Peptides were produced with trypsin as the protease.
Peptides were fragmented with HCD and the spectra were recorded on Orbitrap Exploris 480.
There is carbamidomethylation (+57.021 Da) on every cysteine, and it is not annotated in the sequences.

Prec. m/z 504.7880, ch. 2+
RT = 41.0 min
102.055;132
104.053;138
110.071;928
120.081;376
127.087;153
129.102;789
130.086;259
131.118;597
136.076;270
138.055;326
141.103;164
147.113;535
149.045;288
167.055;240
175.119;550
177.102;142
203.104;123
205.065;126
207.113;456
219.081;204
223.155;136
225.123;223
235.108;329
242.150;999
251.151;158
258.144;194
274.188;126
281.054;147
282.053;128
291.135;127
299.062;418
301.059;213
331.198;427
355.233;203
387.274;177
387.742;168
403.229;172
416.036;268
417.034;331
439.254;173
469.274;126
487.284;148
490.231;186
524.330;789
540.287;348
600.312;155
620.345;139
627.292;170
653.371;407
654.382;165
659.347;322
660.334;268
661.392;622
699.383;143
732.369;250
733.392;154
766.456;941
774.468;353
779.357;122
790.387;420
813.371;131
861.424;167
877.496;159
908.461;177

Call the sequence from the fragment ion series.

The neutral mass of the precursor (m/z 504.7880, 2+) is 1007.561 Da.

y series, read from the C-terminus, beginning at water plus a proton (19.018):
y1 175.119: +156.101 = R
y2 274.188: +99.069 = V
y3 387.274: +113.086 = L/I
y4 524.330: +137.056 = H
y5 661.392: +137.062 = H
y6 774.468: +113.076 = L/I
Last y ion to whole peptide (MH+): 234.10 = a gap that fits A + Y, or F + S, or H + P (order open)

Together the steps give <234.10>LHHLVR, with each open stretch written as its mass. Any L could be I.

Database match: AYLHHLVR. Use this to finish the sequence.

The gap of 234.10 is AY, calculated 234.100.
Total: 1007.566 Da calculated, 1007.561 Da from the precursor.

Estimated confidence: very strong
Peaks accounted for:
immonium H	110.071
immonium Y	136.076
y_1	175.119
a_2	207.113
b_2	235.108
y_2	274.188
y_5^2	331.198
y_3	387.274
y_6^2	387.742
y_7^2	469.274
y_4	524.330
y_5	661.392
y_6	774.468